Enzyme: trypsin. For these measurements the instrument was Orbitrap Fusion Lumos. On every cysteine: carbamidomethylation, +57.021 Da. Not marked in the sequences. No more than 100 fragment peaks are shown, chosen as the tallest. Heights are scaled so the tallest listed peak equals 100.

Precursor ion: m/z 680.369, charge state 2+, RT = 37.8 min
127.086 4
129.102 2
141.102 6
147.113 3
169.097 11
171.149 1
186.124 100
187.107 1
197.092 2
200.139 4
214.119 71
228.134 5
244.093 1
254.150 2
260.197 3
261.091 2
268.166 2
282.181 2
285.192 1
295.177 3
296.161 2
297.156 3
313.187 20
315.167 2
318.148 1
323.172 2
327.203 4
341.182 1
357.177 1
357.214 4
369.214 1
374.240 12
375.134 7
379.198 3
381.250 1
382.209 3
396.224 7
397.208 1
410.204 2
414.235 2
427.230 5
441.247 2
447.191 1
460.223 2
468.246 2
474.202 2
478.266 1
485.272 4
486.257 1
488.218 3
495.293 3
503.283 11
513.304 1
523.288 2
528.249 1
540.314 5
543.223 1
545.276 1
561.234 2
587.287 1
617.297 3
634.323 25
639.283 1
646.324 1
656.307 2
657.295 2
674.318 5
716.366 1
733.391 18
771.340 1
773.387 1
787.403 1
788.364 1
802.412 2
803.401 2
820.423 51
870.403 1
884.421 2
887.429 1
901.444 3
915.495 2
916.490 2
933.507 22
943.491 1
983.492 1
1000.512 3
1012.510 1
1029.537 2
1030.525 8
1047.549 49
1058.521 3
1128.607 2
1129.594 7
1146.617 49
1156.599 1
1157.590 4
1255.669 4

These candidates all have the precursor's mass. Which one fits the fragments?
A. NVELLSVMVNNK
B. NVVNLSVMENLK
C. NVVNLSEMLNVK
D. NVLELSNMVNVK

(B)

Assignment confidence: confident
Peak identities:
| m/z | ion |
|---|---|
| 147.113 | y(1) |
| 260.197 | y(2) |
| 374.240 | y(3) |
| 503.283 | y(4) |
| 634.323 | y(5) |
| 733.391 | y(6) |
| 820.423 | y(7) |
| 933.507 | y(8) |
| 1047.549 | y(9) |
| 1146.617 | y(10) |
| 214.119 | b(2) |
| 313.187 | b(3) |
| 427.230 | b(4) |
| 540.314 | b(5) |
| 129.102 | y(1)-H2O |
| 357.214 | y(3)-NH3 |
| 485.272 | y(4)-H2O |
| 486.257 | y(4)-NH3 |
| 617.297 | y(5)-NH3 |
| 716.366 | y(6)-NH3 |
| 802.412 | y(7)-H2O |
| 803.401 | y(7)-NH3 |
| 915.495 | y(8)-H2O |
| 1029.537 | y(9)-H2O |
| 1030.525 | y(9)-NH3 |
| 1128.607 | y(10)-H2O |
| 1129.594 | y(10)-NH3 |
| 197.092 | b(2)-NH3 |
| 295.177 | b(3)-H2O |
| 296.161 | b(3)-NH3 |
| 410.204 | b(4)-NH3 |
| 523.288 | b(5)-NH3 |
| 186.124 | a(2) |
| 285.192 | a(3) |
| 169.097 | int SV-H2O |
| 187.107 | int SV |
| 200.139 | int NL-CO |
| 228.134 | int NL |
| 244.093 | int EN |
| 261.091 | int ME |
| 297.156 | int NLS-H2O |
| 315.167 | int NLS |
| 318.148 | int SVM |
| 327.203 | int VNL |
| 357.177 | int ENL |
| 375.134 | int MEN |
| 414.235 | int VNLS |
| 447.191 | int SVME |
| 474.202 | int VMEN |
| 488.218 | int MENL |